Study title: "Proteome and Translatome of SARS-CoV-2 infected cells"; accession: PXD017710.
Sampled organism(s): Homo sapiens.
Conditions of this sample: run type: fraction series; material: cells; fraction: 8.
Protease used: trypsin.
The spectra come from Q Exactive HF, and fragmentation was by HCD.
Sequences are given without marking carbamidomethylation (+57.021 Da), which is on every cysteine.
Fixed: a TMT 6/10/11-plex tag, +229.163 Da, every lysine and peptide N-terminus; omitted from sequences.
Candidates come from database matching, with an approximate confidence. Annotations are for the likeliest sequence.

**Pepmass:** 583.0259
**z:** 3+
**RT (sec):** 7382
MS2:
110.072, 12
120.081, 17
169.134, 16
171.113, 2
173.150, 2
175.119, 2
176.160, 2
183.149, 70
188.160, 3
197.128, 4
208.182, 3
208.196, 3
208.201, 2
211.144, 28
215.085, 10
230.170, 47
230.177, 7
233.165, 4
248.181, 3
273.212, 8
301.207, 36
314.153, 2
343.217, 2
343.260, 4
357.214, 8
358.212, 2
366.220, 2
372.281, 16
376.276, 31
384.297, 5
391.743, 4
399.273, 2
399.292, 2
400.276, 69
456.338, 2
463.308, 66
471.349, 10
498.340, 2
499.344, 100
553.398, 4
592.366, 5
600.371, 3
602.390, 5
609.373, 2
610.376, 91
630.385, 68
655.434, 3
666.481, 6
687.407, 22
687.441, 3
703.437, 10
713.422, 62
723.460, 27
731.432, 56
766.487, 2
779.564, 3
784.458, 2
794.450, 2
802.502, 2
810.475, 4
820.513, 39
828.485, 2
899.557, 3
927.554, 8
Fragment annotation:
* 120.08 = Imm-F
* 169.13 = internal-PV-CO
* 183.15 = internal-PL-CO
* 197.13 = internal-PV
* 211.14 = internal-PL
* 230.17 = intact tag
* 273.21 = a1
* 301.21 = b1
* 358.21 = internal-PLF
* 372.28 = a2
* 376.28 = y1
* 400.28 = b2
* 463.31 = y2
* 471.35 = a3
* 499.34 = b3
* 592.37 = y3-H2O
* 602.39 = a4
* 610.38 = y3
* 630.39 = b4
* 703.44 = a5
* 713.42 = b5-H2O
* 723.46 = y4
* 731.43 = b5
* 802.50 = y5-H2O
* 810.48 = b6-H2O
* 820.51 = y5
* 828.49 = b6
* 899.56 = a7
* 927.55 = b7
Top candidate: AVVMTPVPLFSK - 0.99
PTMs: only the fixed ones
Formula: C77[13C]8H141N15[15N]2O19S
Precursor error: +2.2 ppm
Cleavages seen: 11 of 11
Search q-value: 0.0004
Protein match: Cyclin-G-associated kinase (GAK, O14976)
Taxon: Homo sapiens